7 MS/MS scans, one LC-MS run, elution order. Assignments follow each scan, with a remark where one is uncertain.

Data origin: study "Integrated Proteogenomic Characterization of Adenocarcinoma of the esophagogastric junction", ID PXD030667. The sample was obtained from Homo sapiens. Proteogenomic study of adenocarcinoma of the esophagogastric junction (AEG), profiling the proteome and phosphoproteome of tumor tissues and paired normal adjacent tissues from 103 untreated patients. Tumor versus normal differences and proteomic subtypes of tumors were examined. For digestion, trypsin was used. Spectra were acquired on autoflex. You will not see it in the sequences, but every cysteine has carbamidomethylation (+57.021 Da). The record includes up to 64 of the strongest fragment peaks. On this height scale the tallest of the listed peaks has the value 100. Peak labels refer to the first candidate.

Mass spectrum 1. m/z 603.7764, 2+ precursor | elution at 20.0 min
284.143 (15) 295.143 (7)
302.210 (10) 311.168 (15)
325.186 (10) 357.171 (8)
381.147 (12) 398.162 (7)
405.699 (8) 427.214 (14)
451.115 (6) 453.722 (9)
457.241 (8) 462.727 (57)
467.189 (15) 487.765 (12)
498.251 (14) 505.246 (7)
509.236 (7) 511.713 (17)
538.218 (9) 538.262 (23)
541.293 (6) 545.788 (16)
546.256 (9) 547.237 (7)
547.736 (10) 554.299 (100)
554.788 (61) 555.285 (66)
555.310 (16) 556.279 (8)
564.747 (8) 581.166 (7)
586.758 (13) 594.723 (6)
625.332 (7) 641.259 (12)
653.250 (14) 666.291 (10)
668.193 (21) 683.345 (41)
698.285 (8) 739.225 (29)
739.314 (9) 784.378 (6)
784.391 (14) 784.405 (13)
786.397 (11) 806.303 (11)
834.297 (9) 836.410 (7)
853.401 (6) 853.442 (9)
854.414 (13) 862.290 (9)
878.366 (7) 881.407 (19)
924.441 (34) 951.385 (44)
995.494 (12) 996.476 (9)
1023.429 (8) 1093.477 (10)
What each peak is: 325.186 (b4-H3PO4+) | 427.214 (y8-H3PO4++) | 462.727 (y9-H3PO4++) | 467.189 (y8-H2O++) | 498.251 (y10-H3PO4++) | 511.713 (y9++) | 547.237 (y10++) | 554.299 (y5+) | 554.788 (precursor-H3PO4++) | 555.285 (b6-H3PO4+) | 653.250 (b6+) | 683.345 (y6+) | 784.391 (y7+) | 853.401 (y8-H3PO4+) | 878.366 (b8+) | 924.441 (y9-H3PO4+) | 951.385 (y8+) | 995.494 (y10-H3PO4+) | 1093.477 (y10+)
Possible identities:
1. LAAS[+79.9663]TEPQGPR [99%]

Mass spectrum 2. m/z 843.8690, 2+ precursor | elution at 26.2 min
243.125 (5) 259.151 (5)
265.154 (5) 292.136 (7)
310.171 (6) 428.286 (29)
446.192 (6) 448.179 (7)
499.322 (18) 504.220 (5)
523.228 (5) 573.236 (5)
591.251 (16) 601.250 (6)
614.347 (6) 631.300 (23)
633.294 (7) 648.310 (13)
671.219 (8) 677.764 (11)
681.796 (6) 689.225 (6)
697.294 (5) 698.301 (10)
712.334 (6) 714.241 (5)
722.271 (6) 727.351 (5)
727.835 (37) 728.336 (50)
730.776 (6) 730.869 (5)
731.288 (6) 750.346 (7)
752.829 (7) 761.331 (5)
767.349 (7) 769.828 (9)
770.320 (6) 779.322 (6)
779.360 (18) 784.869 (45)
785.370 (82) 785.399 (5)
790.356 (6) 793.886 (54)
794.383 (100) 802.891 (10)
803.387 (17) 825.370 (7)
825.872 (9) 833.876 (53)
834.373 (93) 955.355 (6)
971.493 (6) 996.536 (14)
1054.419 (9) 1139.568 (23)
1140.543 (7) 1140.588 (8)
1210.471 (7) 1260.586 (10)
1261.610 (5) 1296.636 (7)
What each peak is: none
Possible identities: not identified

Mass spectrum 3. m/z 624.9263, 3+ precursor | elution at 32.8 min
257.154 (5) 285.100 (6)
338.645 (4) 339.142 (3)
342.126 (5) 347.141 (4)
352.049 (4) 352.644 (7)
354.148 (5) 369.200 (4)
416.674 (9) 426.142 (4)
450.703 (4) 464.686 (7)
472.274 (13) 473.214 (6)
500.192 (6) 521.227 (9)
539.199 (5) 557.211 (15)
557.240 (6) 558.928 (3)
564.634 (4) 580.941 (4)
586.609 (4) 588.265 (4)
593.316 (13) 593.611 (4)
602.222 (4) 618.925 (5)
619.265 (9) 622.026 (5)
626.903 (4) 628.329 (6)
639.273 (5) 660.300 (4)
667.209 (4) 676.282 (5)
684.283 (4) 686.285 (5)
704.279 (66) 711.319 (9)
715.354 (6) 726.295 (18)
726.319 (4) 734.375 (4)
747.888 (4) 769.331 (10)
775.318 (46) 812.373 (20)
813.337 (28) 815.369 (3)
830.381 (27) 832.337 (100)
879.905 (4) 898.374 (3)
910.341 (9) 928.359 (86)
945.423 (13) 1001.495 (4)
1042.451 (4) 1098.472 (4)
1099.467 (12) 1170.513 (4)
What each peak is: 285.100 (b2+) | 342.126 (b3+) | 352.644 (b7++) | 416.674 (b9++) | 464.686 (y8++) | 472.274 (y4+) | 473.214 (b10++) | 500.192 (b5+) | 521.227 (y9++) | 539.199 (b6-H2O+) | 557.211 (b6+) | 618.925 (precursor-H2O+++) | 619.265 (precursor-H2O+++ 13C) | 628.329 (y6-H3PO4+) | 639.273 (y5+) | 676.282 (a7+) | 704.279 (b7+) | 711.319 (b8-CH4SO+) | 715.354 (y7-H3PO4+) | 775.318 (b8+) | 813.337 (y7+) | 830.381 (y8-H3PO4+) | 832.337 (b9+) | 910.341 (y8-H2O+) | 928.359 (y8+) | 945.423 (b10+) | 1042.451 (b11-H2O+) | 1098.472 (y10+) | 1170.513 (b13-CH4SO+)
Possible identities:
1. M[+15.9949]HGGTGFAGIDSSS[+79.9663]PEVK [98%]

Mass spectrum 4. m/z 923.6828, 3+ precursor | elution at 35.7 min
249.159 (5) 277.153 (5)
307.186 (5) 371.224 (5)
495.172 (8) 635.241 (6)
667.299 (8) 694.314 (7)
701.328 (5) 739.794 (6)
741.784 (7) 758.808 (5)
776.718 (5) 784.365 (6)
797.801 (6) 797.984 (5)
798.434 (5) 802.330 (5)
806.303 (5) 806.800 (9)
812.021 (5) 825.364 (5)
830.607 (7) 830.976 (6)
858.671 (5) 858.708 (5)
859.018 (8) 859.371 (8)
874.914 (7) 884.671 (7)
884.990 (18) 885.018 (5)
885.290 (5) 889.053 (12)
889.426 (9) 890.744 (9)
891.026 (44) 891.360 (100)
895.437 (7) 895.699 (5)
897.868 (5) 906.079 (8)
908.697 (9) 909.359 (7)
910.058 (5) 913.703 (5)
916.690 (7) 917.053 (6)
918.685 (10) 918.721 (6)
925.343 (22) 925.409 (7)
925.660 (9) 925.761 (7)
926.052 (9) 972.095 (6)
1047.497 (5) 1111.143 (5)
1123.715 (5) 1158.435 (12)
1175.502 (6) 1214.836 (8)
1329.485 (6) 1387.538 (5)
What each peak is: none
Possible identities: unidentified

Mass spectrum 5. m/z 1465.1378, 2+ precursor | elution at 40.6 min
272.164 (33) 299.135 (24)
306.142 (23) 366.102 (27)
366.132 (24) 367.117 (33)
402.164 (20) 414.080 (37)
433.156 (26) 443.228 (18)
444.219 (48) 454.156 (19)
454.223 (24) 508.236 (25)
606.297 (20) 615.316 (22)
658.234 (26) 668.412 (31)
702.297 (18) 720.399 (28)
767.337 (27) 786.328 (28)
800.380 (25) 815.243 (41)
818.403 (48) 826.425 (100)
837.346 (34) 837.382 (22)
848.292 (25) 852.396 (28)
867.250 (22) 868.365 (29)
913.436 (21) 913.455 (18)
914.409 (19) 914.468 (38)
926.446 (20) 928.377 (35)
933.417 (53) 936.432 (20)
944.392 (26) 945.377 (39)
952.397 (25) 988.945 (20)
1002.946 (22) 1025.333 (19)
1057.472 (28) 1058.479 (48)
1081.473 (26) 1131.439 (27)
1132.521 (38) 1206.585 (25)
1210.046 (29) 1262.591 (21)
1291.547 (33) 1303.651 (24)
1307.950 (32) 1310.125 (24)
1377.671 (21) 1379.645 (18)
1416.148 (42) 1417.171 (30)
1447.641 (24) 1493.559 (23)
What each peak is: 366.102 (a3+) | 444.219 (y4+) | 800.380 (y8-H2O+) | 818.403 (y8+) | 933.417 (y9+) | 1057.472 (b19-H3PO4++) | 1081.473 (y20-NH3++) | 1132.521 (y11+) | 1210.046 (y22-NH3++)
Possible identities:
1. S[+79.9663]EPVKEESSELEQPFAQDTSSVGPDR at M+1 [55%]
2. other [45%]

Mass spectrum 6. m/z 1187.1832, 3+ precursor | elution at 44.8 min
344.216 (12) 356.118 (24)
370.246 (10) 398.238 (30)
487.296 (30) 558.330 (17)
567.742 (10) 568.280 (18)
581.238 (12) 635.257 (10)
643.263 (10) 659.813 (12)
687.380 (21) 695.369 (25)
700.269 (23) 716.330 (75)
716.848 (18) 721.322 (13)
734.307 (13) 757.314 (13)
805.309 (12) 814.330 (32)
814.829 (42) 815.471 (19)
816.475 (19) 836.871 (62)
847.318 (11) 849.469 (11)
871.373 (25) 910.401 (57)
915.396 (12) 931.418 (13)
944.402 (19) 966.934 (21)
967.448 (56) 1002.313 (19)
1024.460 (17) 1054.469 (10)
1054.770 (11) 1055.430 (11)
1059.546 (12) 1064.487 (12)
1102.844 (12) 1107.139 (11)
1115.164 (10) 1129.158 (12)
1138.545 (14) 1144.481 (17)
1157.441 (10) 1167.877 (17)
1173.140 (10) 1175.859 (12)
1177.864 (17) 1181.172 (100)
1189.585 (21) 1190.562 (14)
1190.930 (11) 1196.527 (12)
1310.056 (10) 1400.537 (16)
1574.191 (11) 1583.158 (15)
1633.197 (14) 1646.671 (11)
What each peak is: 356.118 (internal GS[-18.0106]DN) | 370.246 (a4+) | 398.238 (b4+) | 487.296 (y4+) | 558.330 (y5+) | 687.380 (y6+) | 695.369 (b7+) | 700.269 (b13++) | 716.330 (y12++) | 805.309 (b15-H2O++) | 814.330 (b15++) | 814.829 (b15++ 13C) | 815.471 (y7+) | 816.475 (y7+ 13C) | 836.871 (y15++) | 910.401 (y16++) | 944.402 (b17++) | 966.934 (y17++) | 1024.460 (y18++) | 1054.469 (b10+) | 1059.546 (y9+) | 1144.481 (y31+++) | 1181.172 (precursor-H2O+++)
Possible identities:
1. KPATPAEDDEDDDIDLFGS[-18.0106]DNEEEDKEAAQLR [30%]
2. KPATPAEDDEDDDIDLFGSD[-18.0106]NEEEDKEAAQLR [5%]
3. other [65%]
The fragments leave the site open.

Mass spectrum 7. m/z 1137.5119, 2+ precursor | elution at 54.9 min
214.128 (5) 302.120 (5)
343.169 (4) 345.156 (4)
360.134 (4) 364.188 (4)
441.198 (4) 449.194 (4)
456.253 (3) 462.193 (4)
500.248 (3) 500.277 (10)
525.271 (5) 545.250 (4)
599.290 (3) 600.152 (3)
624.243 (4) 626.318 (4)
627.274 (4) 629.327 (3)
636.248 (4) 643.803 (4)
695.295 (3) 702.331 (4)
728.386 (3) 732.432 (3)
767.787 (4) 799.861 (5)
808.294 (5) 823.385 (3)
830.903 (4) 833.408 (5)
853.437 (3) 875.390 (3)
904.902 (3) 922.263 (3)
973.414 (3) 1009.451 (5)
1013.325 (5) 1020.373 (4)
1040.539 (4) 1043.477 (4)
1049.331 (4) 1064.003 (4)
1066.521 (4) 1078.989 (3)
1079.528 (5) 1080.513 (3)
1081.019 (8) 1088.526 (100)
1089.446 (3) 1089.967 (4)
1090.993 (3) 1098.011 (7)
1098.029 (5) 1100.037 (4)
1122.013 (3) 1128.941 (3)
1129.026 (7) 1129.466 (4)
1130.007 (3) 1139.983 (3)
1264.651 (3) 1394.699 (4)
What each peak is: 214.128 (b2+) | 343.169 (b3+) | 456.253 (b4+) | 500.277 (y4+) | 525.271 (b5-H3PO4+) | 728.386 (y6+) | 1088.526 (precursor-H3PO4++) | 1264.651 (y10+)
Possible identities:
1. RGELS[+79.9663]EEELPYYVELPDR [60%]
2. other [40%]